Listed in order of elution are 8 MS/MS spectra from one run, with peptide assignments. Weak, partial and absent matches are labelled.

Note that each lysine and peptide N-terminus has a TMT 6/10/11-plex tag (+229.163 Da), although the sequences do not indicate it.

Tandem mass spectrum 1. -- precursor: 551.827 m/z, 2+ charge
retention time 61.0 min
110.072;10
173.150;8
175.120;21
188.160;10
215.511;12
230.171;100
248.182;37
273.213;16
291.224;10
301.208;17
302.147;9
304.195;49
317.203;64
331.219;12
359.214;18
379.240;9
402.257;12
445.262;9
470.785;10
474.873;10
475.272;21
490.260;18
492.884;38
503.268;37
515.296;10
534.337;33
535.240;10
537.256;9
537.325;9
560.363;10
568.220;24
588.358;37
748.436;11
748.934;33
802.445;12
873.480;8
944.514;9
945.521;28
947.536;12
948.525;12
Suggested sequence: ASSIPVGSR (prob. 98%)
Explained intensity: 31%; Backbone bonds with an ion: 4 of 8; Protein: Tubulin-folding cofactor B (TBCB, Q99426); Residues: 156-164; Species: Homo sapiens; Residues whose order the peaks leave open: P5-S8
Labelled peaks: 230.171 is cleaved tag; 588.358 is b4; 475.272 is b3; 175.120 is y1; 301.208 is b1; 273.213 is a1; 802.445 is y8; 515.296 is y5; 560.363 is a4; 302.147 is y3-17

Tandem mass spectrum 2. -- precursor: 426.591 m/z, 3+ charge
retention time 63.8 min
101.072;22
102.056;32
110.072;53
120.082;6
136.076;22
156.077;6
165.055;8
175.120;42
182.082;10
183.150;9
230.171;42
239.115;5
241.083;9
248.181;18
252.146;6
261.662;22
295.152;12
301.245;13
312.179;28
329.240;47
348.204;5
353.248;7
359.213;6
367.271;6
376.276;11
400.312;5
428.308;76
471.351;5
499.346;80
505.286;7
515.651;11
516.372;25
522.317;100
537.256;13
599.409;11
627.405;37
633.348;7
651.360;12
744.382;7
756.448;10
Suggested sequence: VVAQEPLHR (prob. 99%)
Explained intensity: 78%; Backbone bonds with an ion: 7 of 8; Protein: 116 kDa U5 small nuclear ribonucleoprotein component (EFTUD2, Q15029); Residues: 795-803; Species: Homo sapiens; Residues whose order the peaks leave open: P6-L7
Labelled peaks: 522.317 is y4; 499.346 is b3; 428.308 is b2; 110.072 is immonium H; 329.240 is b1; 175.120 is y1; 230.171 is cleaved tag; 627.405 is b4; 102.056 is immonium E; 312.179 is y2; 101.072 is immonium Q; 261.662 is y4^2+; 301.245 is a1; 295.152 is y2-17; 651.360 is y5; 599.409 is a4; 756.448 is b5; 505.286 is y4-17; 633.348 is y5-18; 400.312 is a2; 348.204 is internal-PLH; 471.351 is a3

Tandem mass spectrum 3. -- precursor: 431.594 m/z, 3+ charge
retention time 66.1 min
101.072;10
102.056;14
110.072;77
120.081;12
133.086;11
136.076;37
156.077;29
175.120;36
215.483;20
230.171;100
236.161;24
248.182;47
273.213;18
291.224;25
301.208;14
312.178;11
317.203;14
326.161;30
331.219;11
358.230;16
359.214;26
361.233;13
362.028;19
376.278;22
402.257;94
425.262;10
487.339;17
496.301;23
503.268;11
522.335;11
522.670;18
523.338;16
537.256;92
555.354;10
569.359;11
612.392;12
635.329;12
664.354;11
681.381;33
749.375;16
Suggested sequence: ATPIGQAIHR (prob. 99%)
Explained intensity: 44%; Backbone bonds with an ion: 7 of 9; Protein: Cytoplasmic dynein 1 heavy chain 1 (DYNC1H1, Q14204); Residues: 3980-3989; Species: Homo sapiens; Residues whose order the peaks leave open: P3-I4, G5-Q6
Labelled peaks: 230.171 is cleaved tag; 402.257 is b2; 110.072 is immonium H; 175.120 is y1; 681.381 is y6; 496.301 is y4; 273.213 is a1; 301.208 is b1; 612.392 is b4; 312.178 is y2; 664.354 is y6-17; 425.262 is y3; 101.072 is immonium Q

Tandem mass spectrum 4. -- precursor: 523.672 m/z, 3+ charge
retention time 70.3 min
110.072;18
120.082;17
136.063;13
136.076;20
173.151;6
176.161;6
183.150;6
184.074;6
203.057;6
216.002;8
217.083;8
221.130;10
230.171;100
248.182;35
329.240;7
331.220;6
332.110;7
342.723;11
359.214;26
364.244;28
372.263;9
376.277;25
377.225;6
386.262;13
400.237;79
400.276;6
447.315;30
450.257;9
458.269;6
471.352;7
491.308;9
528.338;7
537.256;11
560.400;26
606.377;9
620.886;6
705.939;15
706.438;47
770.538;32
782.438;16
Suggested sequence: VAQRDPIIAK (prob. 99%)
Explained intensity: 49%; Backbone bonds with an ion: 8 of 9; Protein: DNA-dependent protein kinase catalytic subunit (PRKDC, P78527); Residues: 2797-2806; Species: Homo sapiens; Residues whose order the peaks leave open: P6-I7
Labelled peaks: 230.171 is cleaved tag; 400.237 is b5^2+; 770.538 is y5; 447.315 is y2; 560.400 is y3; 376.277 is y1; 782.438 is b5-17; 342.723 is b4^2+; 329.240 is b1; 528.338 is b3; 620.886 is y9^2+; 400.276 is b2

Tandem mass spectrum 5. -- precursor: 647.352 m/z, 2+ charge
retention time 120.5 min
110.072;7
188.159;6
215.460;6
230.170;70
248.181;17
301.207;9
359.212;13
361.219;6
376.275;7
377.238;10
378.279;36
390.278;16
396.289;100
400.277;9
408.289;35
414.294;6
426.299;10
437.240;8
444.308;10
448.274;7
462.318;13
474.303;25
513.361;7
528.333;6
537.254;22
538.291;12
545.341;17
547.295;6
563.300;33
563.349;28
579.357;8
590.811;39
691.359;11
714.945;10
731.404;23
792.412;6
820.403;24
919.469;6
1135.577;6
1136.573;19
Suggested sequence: FADQEVRSL (prob. 90%)
Explained intensity: 32%; Backbone bonds with an ion: 7 of 8; Protein: Phosphatidylinositol 4-phosphate 3-kinase C2 domain-containing subunit alpha (PIK3C2A, O00443); Residues: 950-958; Species: Homo sapiens; Residues whose order the peaks leave open: S8-L9
Labelled peaks: 230.170 is cleaved tag; 563.300 is b3; 474.303 is y4; 820.403 is b5; 731.404 is y6; 538.291 is b7^2+; 691.359 is b4; 377.238 is b1; 448.274 is b2; 792.412 is a5; 919.469 is b6

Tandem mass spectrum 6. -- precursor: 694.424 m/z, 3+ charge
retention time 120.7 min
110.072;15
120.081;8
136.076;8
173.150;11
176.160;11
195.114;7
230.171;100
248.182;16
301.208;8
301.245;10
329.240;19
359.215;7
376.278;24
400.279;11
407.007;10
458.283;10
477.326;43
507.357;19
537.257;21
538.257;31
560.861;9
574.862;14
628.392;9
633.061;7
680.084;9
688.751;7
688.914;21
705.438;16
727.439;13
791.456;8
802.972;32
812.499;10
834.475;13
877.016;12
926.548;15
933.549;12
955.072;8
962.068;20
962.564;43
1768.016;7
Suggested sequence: VEGIYKVEIDTK (prob. 50%); or VEGLYKVELDTK (prob. 50%)
Labelled peaks (best match): 230.171 is cleaved tag; 477.326 is y2; 802.972 is b10^2+; 376.278 is y1; 688.914 is b8^2+; 329.240 is b1; 705.438 is y4; 574.862 is b6^2+; 834.475 is y5; 727.439 is y8^2+; 933.549 is y6; 877.016 is y11^2+; 812.499 is y10^2+; 301.245 is a1; 458.283 is b2; 628.392 is b4; 136.076 is immonium Y; 791.456 is b5; 688.751 is p-17^3+

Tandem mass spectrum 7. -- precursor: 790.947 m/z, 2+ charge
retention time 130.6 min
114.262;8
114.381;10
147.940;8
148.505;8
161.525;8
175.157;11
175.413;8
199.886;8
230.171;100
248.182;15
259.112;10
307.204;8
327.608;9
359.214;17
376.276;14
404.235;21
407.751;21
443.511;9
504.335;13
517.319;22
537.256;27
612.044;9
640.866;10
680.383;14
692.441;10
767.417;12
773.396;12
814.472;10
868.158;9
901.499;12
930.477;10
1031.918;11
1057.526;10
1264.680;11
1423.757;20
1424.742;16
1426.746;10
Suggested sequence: SSLYSYFQK (prob. 99%)
Explained intensity: 44%; Backbone bonds with an ion: 8 of 8; Protein: Membrane-associated transporter protein (SLC45A2, Q9UMX9); Residues: 381-389; Species: Homo sapiens; Residues whose order the peaks leave open: none
Labelled peaks: 230.171 is cleaved tag; 517.319 is b3; 404.235 is b2; 376.276 is y1; 680.383 is b4; 504.335 is y2; 767.417 is b5; 901.499 is y5; 1264.680 is y8; 814.472 is y4; 930.477 is b6

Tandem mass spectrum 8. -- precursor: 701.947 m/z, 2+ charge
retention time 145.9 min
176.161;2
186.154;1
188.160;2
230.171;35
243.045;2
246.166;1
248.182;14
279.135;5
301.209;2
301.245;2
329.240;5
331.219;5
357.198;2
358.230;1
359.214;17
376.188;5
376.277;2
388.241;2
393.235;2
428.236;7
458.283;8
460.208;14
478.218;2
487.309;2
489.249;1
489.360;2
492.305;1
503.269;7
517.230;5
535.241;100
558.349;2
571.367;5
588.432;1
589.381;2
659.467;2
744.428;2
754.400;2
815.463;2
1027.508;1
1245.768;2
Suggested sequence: ASVAWAVLK (prob. 90%)
Explained intensity: 19%; Backbone bonds with an ion: 8 of 8; Residues whose order the peaks leave open: none
Labelled peaks: 230.171 is cleaved tag; 558.349 is b4; 376.277 is y1; 487.309 is b3; 489.360 is y2; 815.463 is b6; 388.241 is b2; 744.428 is b5; 659.467 is y4; 301.209 is b1; 588.432 is y3

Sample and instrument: Material from Homo sapiens was analysed. The study develops a quantitative immunopeptidomics platform that uses heavy isotope-coded peptide MHC standards and TMT multiplexing to measure MHC class I peptide repertoire changes. Melanoma cell lines were treated with the CDK4/6 inhibitor palbociclib (1 or 10 µM, 72 h) or DMSO, with three biological replicates per condition pooled into TMT 6-plex runs; interferon-gamma stimulation was also profiled. Sample conditions: strain: SK-MEL-28; material: cultured cells; extract: MHC class I immunoprecipitated peptides. The digestion used trypsin. The peptide ions were fragmented by HCD; the mass spectrometer was Q Exactive HF.